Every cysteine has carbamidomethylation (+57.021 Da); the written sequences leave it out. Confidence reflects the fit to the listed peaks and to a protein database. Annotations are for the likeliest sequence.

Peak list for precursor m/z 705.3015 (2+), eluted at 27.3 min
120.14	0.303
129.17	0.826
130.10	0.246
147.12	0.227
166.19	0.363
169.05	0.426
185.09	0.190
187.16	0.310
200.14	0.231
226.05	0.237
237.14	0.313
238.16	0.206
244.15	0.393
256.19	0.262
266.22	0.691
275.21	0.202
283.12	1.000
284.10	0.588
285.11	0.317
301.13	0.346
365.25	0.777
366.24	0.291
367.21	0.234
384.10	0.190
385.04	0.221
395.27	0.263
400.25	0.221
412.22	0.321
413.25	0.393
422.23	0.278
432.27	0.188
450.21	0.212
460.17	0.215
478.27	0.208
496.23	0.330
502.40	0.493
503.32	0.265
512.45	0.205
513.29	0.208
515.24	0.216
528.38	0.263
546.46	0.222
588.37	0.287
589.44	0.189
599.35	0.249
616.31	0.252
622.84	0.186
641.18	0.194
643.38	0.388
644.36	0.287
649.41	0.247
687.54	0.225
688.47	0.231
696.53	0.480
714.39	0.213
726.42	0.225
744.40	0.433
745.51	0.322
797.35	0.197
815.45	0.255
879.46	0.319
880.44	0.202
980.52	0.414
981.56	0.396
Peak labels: 166.19 (y1+) | 237.14 (y2+) | 365.25 (y3+) | 502.40 (y4+) | 649.41 (y5+) | 879.46 (y7+) | 980.52 (y8+) | 187.16 (b2+) | 301.13 (b3+) | 622.84 (b11++) | 169.05 (b2-H2O+) | 283.12 (b3-H2O+) | 412.22 (b4-H2O+) | 413.25 (b4-NH3+) | 513.29 (b5-H2O+) | 696.53 (precursor-H2O++) | 120.14 (F immonium) | 880.44 (y7+ 13C)
Match: EGNETDDFHKAF
Confidence: near certain, 99%
Runners-up: none in contention
Mods: none
Monoisotopic mass: 1408.5895 Da
Precursor mass error: -0.8 ppm
Intensity explained: 35%
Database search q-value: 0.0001
Neutral mass: 1408.588 Da
Stretches of unproven order: E1-G2

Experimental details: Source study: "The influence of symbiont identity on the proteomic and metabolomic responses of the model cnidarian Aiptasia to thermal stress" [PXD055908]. organism=Exaiptasia diaphana. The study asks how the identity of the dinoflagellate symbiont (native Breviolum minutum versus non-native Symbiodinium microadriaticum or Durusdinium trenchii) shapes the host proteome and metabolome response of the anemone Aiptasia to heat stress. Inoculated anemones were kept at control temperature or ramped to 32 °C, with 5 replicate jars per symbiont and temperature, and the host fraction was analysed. Sample details: material: host tissue fraction (symbionts removed). Proteins were digested with trypsin. Fragmentation was carried out by HCD, with Orbitrap Fusion Lumos as the instrument. The fragment scans are low resolution (about ±0.5 m/z).